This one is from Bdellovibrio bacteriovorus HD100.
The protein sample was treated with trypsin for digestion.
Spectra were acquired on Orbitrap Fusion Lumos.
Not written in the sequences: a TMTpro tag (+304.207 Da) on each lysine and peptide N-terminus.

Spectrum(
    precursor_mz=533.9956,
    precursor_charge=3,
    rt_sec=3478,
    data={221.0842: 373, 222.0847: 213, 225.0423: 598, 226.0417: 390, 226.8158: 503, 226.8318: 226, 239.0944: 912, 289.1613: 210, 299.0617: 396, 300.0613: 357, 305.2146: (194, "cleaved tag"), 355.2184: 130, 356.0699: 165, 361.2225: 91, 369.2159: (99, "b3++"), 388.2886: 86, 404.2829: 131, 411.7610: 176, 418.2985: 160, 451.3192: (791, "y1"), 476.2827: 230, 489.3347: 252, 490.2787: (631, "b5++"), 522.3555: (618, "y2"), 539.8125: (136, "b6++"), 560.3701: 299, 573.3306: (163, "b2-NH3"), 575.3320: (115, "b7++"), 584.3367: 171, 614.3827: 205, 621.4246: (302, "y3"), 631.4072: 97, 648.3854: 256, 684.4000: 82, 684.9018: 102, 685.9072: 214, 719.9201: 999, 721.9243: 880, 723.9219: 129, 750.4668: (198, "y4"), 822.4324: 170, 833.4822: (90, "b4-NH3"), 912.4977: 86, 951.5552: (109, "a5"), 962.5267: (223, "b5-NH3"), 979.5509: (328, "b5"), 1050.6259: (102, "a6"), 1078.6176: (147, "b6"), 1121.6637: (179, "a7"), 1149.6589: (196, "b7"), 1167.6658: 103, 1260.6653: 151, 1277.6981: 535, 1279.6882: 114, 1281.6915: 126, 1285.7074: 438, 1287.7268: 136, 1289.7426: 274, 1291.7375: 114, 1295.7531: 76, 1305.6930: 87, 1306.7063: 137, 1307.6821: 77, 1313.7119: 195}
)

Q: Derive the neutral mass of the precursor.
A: Computed: 1598.965 Da. Method: (m/z − 1.00728) × 3.

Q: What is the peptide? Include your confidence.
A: REFIEVAK [98%]

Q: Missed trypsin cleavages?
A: No cut occurred after R1, so the count is 1.